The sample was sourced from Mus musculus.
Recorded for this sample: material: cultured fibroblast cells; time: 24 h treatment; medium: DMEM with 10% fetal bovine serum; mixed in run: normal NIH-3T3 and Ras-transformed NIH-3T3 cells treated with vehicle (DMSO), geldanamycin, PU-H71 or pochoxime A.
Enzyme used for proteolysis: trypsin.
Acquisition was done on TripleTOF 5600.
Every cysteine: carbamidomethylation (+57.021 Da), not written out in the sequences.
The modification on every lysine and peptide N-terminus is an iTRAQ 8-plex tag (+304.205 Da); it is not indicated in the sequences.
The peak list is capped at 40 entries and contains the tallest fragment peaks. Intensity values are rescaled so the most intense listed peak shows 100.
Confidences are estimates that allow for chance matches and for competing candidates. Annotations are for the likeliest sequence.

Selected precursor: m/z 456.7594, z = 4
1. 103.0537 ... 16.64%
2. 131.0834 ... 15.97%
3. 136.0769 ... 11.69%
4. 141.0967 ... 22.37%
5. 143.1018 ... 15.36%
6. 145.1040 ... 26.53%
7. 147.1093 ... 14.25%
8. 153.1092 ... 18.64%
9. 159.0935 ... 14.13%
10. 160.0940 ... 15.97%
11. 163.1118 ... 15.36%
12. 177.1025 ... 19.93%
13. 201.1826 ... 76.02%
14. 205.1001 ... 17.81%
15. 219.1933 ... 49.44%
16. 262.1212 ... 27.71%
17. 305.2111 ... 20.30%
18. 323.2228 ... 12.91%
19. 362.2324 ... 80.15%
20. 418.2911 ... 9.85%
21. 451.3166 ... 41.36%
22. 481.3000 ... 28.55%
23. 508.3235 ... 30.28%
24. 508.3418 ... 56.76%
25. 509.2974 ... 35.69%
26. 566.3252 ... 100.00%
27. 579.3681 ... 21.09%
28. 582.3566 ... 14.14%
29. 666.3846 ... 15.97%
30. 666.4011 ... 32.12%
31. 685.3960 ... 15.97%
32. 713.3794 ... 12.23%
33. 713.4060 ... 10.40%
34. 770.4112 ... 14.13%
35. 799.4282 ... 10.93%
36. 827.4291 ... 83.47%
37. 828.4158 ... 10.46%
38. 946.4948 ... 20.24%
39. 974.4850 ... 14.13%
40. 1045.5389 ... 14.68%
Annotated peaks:
566.3252,b(3)
827.4291,b(6)
362.2324,b(1)
508.3418,y(2)
451.3166,y(1)
509.2974,b(2)
666.4011,y(4)
481.3000,a(2)
579.3681,y(3)
305.2111,whole tag
685.3960,a(4)
1045.5389,b(8)
770.4112,b(5)
974.4850,b(7)
713.3794,b(4)
Peptide: GFGFGGFAISAGK (99%)
Mods: only the fixed ones | Calculated mass: 1823.0191 Da | Precursor error: -5.8 ppm | Share of listed intensity explained: 53% | Cleavages seen: 12 of 12 | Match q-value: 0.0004 | Species: Mus musculus | Neutral mass: 1823.008 Da